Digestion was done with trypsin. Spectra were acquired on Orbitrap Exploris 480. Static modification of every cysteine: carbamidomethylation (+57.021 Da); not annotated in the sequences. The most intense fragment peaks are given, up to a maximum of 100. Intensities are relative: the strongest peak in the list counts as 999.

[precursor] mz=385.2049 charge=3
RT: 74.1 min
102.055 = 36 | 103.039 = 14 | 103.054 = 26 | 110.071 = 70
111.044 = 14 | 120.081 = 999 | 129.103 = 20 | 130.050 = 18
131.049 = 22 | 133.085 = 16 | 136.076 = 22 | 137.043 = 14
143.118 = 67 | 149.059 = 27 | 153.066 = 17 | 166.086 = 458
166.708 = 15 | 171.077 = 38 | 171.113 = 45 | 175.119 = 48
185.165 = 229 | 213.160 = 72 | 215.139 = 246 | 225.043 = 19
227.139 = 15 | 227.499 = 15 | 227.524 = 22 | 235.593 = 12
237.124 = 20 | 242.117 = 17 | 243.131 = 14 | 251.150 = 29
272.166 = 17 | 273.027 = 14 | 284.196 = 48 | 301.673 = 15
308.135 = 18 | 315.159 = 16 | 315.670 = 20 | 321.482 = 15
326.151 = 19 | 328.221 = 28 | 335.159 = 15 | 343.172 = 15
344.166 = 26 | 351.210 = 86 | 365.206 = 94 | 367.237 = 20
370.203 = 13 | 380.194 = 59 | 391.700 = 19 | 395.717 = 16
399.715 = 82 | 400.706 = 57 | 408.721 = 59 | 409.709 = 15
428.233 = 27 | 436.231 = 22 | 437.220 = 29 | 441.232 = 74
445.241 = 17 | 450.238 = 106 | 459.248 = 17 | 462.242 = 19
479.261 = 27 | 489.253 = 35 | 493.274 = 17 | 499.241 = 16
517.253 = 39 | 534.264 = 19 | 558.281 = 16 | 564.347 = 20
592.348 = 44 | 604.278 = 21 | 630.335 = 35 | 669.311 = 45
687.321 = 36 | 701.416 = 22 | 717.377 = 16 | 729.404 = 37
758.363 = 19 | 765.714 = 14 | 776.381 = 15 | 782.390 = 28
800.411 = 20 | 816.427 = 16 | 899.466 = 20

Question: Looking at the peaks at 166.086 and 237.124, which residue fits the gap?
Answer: The gap is 71.038, which matches alanine (A), residue mass 71.037.

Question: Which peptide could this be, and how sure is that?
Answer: VLEHLHSTAF
Conf.: near certain, 99%
Other possibilities: none

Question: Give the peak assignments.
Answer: immonium E at 102.055, immonium H at 110.071, immonium F at 120.081, y1+ at 166.086, a2+ at 185.165, b2+ at 213.160, y2+ at 237.124, int. HL at 251.150, b6++ at 365.206, int. LEH at 380.194, b7-H2O++ at 399.715, b7++ at 408.721, b8-H2O++ at 450.238, b8++ at 459.248, b4+ at 479.261, int. LEHL at 493.274, int. EHLH at 517.253, a5+ at 564.347, b5+ at 592.348, b6+ at 729.404, b8-H2O+ at 899.466

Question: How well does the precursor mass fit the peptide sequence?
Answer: The deviation from the calculated m/z of 385.2049 is +0.1 ppm.

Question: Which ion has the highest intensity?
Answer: Peak at m/z 120.081, assigned immonium F: the immonium ion of phenylalanine.

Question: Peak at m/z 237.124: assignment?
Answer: At m/z 237.124: y2+, corresponding to the last 2 residues (AF), charge 1+.

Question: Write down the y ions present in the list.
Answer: y1 and y2.